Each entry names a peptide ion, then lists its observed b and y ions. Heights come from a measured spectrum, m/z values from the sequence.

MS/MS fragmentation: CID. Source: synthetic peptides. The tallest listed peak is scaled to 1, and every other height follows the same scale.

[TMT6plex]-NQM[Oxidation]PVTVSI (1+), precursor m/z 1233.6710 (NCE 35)
```text
344.213;0.010 "b1"
472.272;0.180 "b2"
615.371;0.030 "y6"
619.307;0.320 "b3"
716.360;0.020 "b4"
762.407;0.010 "y7"
815.428;0.260 "b5"
890.465;0.010 "y8"
916.476;0.390 "b6"
1015.544;1.000 "b7"
1102.576;0.310 "b8"
```

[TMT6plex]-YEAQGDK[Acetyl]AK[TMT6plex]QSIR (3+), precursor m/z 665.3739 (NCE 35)
```text
375.235;0.020 "y3"
393.234;0.040 "b1"
430.779;0.010 "y5(2+)"
466.298;0.030 "y6(2+)"
503.294;0.030 "y4"
522.276;0.080 "b2"
551.351;1.000 "y7(2+)"
593.313;0.040 "b3"
608.864;0.030 "y8(2+)"
637.375;0.060 "y9(2+)"
701.404;0.030 "y10(2+)"
721.372;0.070 "b4"
736.923;0.180 "y11(2+)"
746.414;0.100 "b9(2+)"
778.393;0.040 "b5"
801.444;0.140 "y12(2+)"
810.443;0.120 "b10(2+)"
853.959;0.140 "b11(2+)"
860.552;0.020 "y5"
893.420;0.590 "b6"
910.501;0.280 "b12(2+)"
931.589;0.020 "y6"
1063.526;0.020 "b7"
1101.694;0.020 "y7"
1134.563;0.010 "b8"
1273.743;0.010 "y9"
```

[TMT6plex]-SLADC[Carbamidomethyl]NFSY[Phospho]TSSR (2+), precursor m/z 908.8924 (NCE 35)
```text
317.202;0.110 "b1"
349.183;0.030 "y3"
430.286;0.150 "b2"
450.231;0.060 "y4"
501.323;0.140 "b3"
521.206;0.020 "y8(2+)"
601.221;0.020 "y9(2+)"
616.350;1.000 "b4"
658.734;0.020 "y10(2+)"
693.260;0.060 "y5"
694.253;0.040 "y11(2+)"
750.795;0.020 "y12(2+)"
776.381;0.080 "b5"
780.292;0.170 "y6"
890.424;0.710 "b6"
927.361;0.090 "y7"
1037.492;0.180 "b7"
1041.404;0.100 "y8"
1124.524;0.080 "b8"
1201.434;0.330 "y9"
1316.461;0.150 "y10"
1367.554;0.030 "b9"
1387.498;0.160 "y11"
1468.602;0.030 "b10"
1500.583;0.060 "y12"
1642.666;0.050 "b12"
```

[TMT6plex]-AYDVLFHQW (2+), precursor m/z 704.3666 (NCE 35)
```text
301.207;0.020 "b1"
333.156;0.040 "y2"
415.221;0.020 "y6(2+)"
464.271;0.010 "b2"
470.215;0.100 "y3"
472.735;0.060 "y7(2+)"
538.292;0.250 "b7(2+)"
579.298;0.190 "b3"
602.322;1.000 "b8(2+)"
617.283;0.060 "y4"
678.366;0.080 "b4"
730.367;0.020 "y5"
791.450;0.230 "b5"
829.436;0.100 "y6"
938.518;0.500 "b6"
944.462;0.010 "y7"
1075.577;0.250 "b7"
1107.526;0.010 "y8"
1203.636;0.010 "b8"
```

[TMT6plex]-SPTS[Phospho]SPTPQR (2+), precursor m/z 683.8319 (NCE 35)
```text
299.669;0.070 "y5(2+)"
303.178;0.020 "y2"
317.202;0.950 "b1"
343.185;0.060 "y6(2+)"
400.230;0.700 "y3"
414.255;0.240 "b2"
477.208;0.030 "y8(2+)"
501.278;0.120 "y4"
515.303;0.190 "b3"
525.734;0.100 "y9(2+)"
598.331;1.000 "y5"
852.361;0.150 "y7"
866.386;0.050 "b6"
953.409;0.490 "y8"
967.434;0.200 "b7"
1050.462;0.850 "y9"
1064.486;0.020 "b8"
1192.545;0.190 "b9"
```

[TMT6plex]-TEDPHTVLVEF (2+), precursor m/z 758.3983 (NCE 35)
```text
295.129;0.010 "y2"
394.197;0.020 "y3"
405.203;0.020 "b5(2+)"
455.727;0.070 "b6(2+)"
460.260;0.020 "b2"
505.261;0.180 "b7(2+)"
507.281;0.030 "y4"
561.803;0.650 "b8(2+)"
575.287;1.000 "b3"
593.293;0.050 "y10(2+)"
606.350;0.010 "y5"
611.337;0.480 "b9(2+)"
675.859;0.710 "b10(2+)"
707.397;0.020 "y6"
809.399;0.050 "b5"
910.447;0.030 "b6"
941.509;0.430 "y8"
1009.515;0.100 "b7"
1122.599;0.050 "b8"
1221.668;0.020 "b9"
```